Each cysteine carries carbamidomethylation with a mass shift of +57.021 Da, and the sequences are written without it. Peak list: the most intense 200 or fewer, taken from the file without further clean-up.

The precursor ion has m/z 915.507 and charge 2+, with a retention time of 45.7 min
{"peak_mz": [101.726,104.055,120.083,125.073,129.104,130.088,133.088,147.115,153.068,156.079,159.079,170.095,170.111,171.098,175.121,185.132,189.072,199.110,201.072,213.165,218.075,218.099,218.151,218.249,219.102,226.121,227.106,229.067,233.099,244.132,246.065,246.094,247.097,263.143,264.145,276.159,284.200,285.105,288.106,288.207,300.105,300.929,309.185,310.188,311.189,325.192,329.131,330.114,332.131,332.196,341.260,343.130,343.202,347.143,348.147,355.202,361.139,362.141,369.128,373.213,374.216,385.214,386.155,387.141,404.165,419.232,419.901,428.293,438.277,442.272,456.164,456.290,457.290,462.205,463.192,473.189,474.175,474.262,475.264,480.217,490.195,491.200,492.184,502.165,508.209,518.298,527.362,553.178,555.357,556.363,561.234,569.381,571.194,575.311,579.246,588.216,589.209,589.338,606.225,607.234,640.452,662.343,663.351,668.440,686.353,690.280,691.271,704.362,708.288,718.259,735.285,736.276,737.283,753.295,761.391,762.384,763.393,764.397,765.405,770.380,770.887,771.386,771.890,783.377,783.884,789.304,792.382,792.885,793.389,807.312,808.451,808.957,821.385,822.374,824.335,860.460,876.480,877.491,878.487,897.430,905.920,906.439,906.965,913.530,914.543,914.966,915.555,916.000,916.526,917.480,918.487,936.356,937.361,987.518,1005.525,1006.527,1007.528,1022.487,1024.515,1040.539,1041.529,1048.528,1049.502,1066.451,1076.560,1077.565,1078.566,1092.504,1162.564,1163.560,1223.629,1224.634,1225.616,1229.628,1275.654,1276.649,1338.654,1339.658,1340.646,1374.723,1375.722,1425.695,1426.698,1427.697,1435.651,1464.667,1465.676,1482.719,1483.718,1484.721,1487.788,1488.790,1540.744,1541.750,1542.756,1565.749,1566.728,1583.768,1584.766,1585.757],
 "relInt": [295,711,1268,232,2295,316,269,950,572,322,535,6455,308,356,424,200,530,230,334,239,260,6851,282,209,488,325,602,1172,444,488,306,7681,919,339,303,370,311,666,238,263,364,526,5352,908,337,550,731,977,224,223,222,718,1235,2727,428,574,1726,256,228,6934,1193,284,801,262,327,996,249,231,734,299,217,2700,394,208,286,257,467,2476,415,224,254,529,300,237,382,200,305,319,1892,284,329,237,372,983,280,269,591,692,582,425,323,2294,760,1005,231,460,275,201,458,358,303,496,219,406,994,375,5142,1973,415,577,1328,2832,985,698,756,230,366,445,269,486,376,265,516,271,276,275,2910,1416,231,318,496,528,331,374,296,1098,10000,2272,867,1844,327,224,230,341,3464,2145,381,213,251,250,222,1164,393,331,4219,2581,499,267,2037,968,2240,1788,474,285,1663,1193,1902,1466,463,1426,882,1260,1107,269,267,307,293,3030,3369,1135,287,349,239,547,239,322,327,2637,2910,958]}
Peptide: VDKIVINMGVGDAVSNAK
Posterior probability: 99%
Molecular formula: C78H136N22O26S | Observed mass: 1828.999 Da | Order not fixed by the main ion series: V1-D2
Identified fragments: 104.055 Imm-M | 129.104 y1-H2O | 130.088 y1-NH3 | 147.115 y1 | 218.151 y2 | 325.192 b3-H2O | 332.196 y3 | 343.202 b3 | 419.232 y4 | 428.293 a4 | 438.277 b4-H2O | 456.290 b4 | 457.290 b4 isotope | 518.298 y5 | 527.362 a5 | 555.357 b5 | 556.363 b5 isotope | 589.338 y6 | 640.452 a6 | 668.440 b6 | 686.353 y7-H2O | 704.362 y7 | 761.391 y8 | 808.451 y16++ | 808.957 y16++ isotope | 860.460 y9 | 913.530 b8 | 917.480 y10 | 918.487 y10 isotope | 1048.528 y11 | 1162.564 y12 | 1163.560 y12 isotope | 1275.654 y13 | 1276.649 y13 isotope | 1374.723 y14 | 1375.722 y14 isotope
Probable co-eluting peptide: NMTGSDFAEITSTTPEK/2 at m/z 914.93, with 246.094 b2 | 276.159 y2 | 347.143 b3 | 373.213 y3 | 404.165 b4 | 474.262 y4 | 491.200 b5 | 575.311 y5 | 606.225 b6 | 662.343 y6 | 753.295 b7 | 763.393 y7 | 824.335 b8 | 876.480 y8 | 1005.525 y9 | 1076.560 y10 | 1223.629 y11 | 1338.654 y12 | 1425.695 y13 | 1482.719 y14 | 1583.768 y15

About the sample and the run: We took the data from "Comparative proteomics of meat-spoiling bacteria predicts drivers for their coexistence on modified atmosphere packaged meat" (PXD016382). Proteins were proteolysed with trypsin. Instrument: Q Exactive HF-X; fragmentation: HCD.